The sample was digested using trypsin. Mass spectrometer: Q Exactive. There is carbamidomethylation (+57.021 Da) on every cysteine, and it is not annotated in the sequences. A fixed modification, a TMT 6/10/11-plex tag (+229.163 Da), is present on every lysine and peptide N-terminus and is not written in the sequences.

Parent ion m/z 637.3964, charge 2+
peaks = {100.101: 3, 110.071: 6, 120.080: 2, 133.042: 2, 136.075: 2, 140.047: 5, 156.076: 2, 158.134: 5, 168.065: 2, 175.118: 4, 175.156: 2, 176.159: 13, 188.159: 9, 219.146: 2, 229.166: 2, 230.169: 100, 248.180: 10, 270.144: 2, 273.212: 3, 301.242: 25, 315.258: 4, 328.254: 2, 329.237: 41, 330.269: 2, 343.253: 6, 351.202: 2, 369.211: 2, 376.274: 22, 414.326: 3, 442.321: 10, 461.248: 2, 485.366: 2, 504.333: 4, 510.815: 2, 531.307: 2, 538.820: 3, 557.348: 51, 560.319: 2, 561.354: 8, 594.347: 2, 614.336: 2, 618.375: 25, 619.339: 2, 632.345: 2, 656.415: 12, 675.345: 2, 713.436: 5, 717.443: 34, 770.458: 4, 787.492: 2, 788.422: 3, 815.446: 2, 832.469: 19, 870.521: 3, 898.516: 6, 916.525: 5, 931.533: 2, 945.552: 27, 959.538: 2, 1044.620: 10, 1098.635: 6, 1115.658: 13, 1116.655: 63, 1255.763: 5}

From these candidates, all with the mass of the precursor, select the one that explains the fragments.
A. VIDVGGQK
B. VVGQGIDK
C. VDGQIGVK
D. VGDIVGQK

VIDVGGQK, candidate A.

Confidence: 0.99
Peak identities: 376.274: y1 +K, 504.333: y2 +Q, 561.354: y3 +G, 618.375: y4 +G, 717.443: y5 +V, 832.469: y6 +D, 945.552: y7 +I, 329.237: b1 +V, 442.321: b2 +I, 557.348: b3 +D, 656.415: b4 +V, 713.436: b5 +G, 770.458: b6 +G, 898.516: b7 +Q, 815.446: y6-NH3, 301.242: a1, 414.326: a2, 870.521: a7, 230.169: whole tag